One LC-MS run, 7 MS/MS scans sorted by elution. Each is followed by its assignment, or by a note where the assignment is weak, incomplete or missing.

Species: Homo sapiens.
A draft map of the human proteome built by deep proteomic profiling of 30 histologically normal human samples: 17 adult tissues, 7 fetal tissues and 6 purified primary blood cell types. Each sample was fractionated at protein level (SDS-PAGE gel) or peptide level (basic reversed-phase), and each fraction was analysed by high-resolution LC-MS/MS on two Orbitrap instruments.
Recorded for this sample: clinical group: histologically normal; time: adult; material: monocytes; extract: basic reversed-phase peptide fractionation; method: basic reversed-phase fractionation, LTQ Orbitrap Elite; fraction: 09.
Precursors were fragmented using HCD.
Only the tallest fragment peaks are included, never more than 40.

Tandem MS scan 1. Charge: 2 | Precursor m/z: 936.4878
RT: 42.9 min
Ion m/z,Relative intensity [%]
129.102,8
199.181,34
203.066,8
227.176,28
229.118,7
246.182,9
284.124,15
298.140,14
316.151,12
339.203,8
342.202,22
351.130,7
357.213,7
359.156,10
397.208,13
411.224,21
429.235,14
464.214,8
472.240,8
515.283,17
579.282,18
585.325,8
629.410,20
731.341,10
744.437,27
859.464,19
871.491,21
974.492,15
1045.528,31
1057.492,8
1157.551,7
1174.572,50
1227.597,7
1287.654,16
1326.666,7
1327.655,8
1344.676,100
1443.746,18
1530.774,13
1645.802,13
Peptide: ILDSVGIEADDDRLNKV
Estimated confidence: very high
Could also be: nothing close
Calculated mass: 1870.9636 Da
Species: Homo sapiens
Precursor neutral mass: 1870.961 Da
Ion assignments: 199.181 is a2; 203.066 is int DS; 227.176 is b2; 229.118 is int LD; 246.182 is y2; 298.140 is int LDS-H2O; 316.151 is int LDS; 342.202 is b3; 357.213 is int SVGI; 359.156 is int DSVG; 411.224 is b4-H2O; 429.235 is b4; 579.282 is y10-NH3++; 585.325 is b6; 629.410 is y5; 744.437 is y6; 859.464 is y7; 974.492 is y8; 1045.528 is y9; 1157.551 is y10-NH3; 1174.572 is y10; 1287.654 is y11; 1326.666 is y12-H2O; 1327.655 is y12-NH3; 1344.676 is y12; 1443.746 is y13; 1530.774 is y14; 1645.802 is y15

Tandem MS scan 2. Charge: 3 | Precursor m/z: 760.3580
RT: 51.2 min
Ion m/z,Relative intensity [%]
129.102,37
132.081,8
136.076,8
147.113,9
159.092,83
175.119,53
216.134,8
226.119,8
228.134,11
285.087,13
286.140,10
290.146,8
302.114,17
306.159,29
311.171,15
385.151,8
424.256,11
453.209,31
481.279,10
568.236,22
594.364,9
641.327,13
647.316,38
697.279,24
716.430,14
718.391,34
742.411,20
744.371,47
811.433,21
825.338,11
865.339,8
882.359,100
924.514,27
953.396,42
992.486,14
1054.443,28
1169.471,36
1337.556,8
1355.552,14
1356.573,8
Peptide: DSKPVNLGLWDTAGQEDYDR
Estimated confidence: very high
Could also be: nothing close
Calculated mass: 2278.0502 Da
Species: Homo sapiens
Precursor neutral mass: 2278.052 Da
Ion assignments: 136.076 is Y immonium; 159.092 is W immonium; 175.119 is y1; 216.134 is int SK; 228.134 is int NL; 290.146 is y2; 302.114 is int WD; 311.171 is int PVN; 424.256 is int PVNL; 453.209 is y3; 481.279 is int PVNLG; 568.236 is y4; 594.364 is int PVNLGL; 641.327 is b6; 697.279 is y5; 811.433 is b8; 825.338 is y6; 865.339 is y7-NH3; 882.359 is y7; 924.514 is b9; 953.396 is y8; 1054.443 is y9; 1169.471 is y10; 1355.552 is y11

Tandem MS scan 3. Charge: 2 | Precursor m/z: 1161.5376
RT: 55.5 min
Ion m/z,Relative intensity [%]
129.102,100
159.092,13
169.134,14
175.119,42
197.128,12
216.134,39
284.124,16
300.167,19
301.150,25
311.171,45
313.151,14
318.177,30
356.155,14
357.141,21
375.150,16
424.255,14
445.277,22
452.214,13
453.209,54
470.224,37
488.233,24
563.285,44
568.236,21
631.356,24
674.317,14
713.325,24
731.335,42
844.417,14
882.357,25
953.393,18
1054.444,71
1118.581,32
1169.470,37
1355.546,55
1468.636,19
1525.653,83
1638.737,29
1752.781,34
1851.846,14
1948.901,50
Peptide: [Carbamyl]-DSKPVNLGLWDTAGQEDYDR
Estimated confidence: very high
Could also be: nothing close
Calculated mass: 2321.0560 Da
Species: Homo sapiens
Precursor neutral mass: 2321.061 Da
Ion assignments: 159.092 is W immonium; 169.134 is int PV-CO; 175.119 is y1; 197.128 is int PV; 216.134 is int SK; 311.171 is int PVN; 356.155 is b3-H2O; 357.141 is b3-NH3; 424.255 is int PVNL; 453.209 is y3; 568.236 is y4; 882.357 is y7; 953.393 is y8; 1054.444 is y9; 1169.470 is y10; 1355.546 is y11; 1468.636 is y12; 1525.653 is y13; 1638.737 is y14; 1752.781 is y15; 1851.846 is y16; 1948.901 is y17

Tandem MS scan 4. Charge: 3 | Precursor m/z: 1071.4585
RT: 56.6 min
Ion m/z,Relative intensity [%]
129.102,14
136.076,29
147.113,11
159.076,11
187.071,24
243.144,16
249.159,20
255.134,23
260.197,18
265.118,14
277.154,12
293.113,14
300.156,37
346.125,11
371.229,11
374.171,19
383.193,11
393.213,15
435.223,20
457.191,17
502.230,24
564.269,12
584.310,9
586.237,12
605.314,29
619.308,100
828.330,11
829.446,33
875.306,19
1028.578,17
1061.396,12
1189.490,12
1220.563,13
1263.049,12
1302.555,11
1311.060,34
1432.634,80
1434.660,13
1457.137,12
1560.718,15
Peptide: N[Deamidated]AIYEPTEEEC[Carbamidomethyl]EWKPDEEDEISEELK
Estimated confidence: high
Could also be: nothing close
Calculated mass: 3211.3551 Da
Species: Homo sapiens
Precursor neutral mass: 3211.354 Da
Ion assignments: 129.102 is y1-H2O; 136.076 is Y immonium; 147.113 is y1; 159.076 is a2; 187.071 is b2; 249.159 is int IY-CO; 260.197 is y2; 265.118 is int YE-CO; 277.154 is int IY; 293.113 is int YE; 300.156 is b3; 346.125 is int SEE; 371.229 is y3-H2O; 457.191 is int EPTE; 586.237 is int PTEEE; 605.314 is y5; 1220.563 is y10; 1302.555 is y21-NH3++; 1311.060 is y21++; 1432.634 is y12; 1560.718 is y13

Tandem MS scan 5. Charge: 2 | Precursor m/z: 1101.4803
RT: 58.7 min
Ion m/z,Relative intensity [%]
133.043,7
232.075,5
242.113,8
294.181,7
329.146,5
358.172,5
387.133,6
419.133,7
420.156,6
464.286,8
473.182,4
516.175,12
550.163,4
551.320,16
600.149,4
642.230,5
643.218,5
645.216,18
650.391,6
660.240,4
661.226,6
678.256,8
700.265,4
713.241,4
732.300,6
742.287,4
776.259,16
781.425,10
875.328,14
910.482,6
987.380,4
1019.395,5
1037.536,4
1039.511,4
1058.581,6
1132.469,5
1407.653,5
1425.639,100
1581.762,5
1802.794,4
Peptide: STAC[Carbamidomethyl]SNGVPEC[Carbamidomethyl]EEMVSGLFK
Estimated confidence: very high
Could also be: nothing close
Calculated mass: 2200.9439 Da
Species: Homo sapiens
Precursor neutral mass: 2200.946 Da
Ion assignments: 133.043 is C(cam) immonium; 232.075 is int AC[Carbamidomethyl]; 242.113 is b3-H2O; 294.181 is y2; 358.172 is int SNGV; 387.133 is int PEC[Carbamidomethyl]; 419.133 is int C[Carbamidomethyl]SNG; 420.156 is b4; 464.286 is y4; 516.175 is int PEC[Carbamidomethyl]E; 550.163 is int C[Carbamidomethyl]EEM; 551.320 is y5; 645.216 is int PEC[Carbamidomethyl]EE; 650.391 is y6; 660.240 is b7-H2O; 661.226 is b7-NH3; 678.256 is b7; 776.259 is int PEC[Carbamidomethyl]EEM; 781.425 is y7; 910.482 is y8; 1039.511 is y9; 1407.653 is y12-H2O; 1425.639 is y12

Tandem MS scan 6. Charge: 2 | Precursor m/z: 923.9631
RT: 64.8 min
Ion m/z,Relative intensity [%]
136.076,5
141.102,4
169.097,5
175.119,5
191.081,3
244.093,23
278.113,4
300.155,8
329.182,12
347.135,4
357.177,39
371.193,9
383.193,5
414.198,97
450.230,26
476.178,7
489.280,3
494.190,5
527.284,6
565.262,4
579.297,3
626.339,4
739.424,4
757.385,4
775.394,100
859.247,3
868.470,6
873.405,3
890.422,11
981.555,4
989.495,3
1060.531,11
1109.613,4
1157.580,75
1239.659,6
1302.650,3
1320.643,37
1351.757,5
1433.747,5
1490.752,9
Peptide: [Carbamyl]-AELGIYPAVDPLDSTSR
Estimated confidence: very high
Could also be: nothing close
Calculated mass: 1845.9109 Da
Species: Homo sapiens
Precursor neutral mass: 1845.912 Da
Ion assignments: 136.076 is Y immonium; 141.102 is int PA-CO; 169.097 is int PA; 175.119 is y1; 244.093 is b2; 300.155 is int ELG; 329.182 is a3; 357.177 is b3; 383.193 is int PAVD; 414.198 is b4; 450.230 is y4; 527.284 is b5; 565.262 is y5; 579.297 is y11++; 757.385 is y7-H2O; 775.394 is y7; 890.422 is y8; 989.495 is y9; 1060.531 is y10; 1157.580 is y11; 1320.643 is y12; 1490.752 is y14

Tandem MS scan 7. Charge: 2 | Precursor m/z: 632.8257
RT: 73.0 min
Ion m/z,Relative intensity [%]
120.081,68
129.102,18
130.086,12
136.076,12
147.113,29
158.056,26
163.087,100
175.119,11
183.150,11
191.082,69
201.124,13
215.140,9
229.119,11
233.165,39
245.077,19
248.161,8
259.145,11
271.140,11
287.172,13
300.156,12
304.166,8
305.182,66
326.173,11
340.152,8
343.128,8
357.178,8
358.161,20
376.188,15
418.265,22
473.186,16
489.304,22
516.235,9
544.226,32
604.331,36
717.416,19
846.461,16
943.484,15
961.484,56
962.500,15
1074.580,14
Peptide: [Carbamyl]-FIDELDAIGTK
Estimated confidence: low
Could also be: [Carbamyl]-FIDEIDAIGTK (low)
Precursor neutral mass: 1263.637 Da
Ion assignments (top candidate): 120.081 is F immonium; 129.102 is y1-H2O; 130.086 is y1-NH3; 147.113 is y1; 163.087 is a1; 191.082 is b1; 201.124 is int ID-CO; 229.119 is int ID; 245.077 is int DE; 248.161 is y2; 287.172 is y3-H2O; 300.156 is int LDA; 304.166 is b2; 305.182 is y3; 340.152 is int IDE-H2O; 357.178 is int DAIG; 358.161 is int IDE; 418.265 is y4; 473.186 is int DELD; 489.304 is y5; 604.331 is y6; 717.416 is y7; 846.461 is y8; 961.484 is y9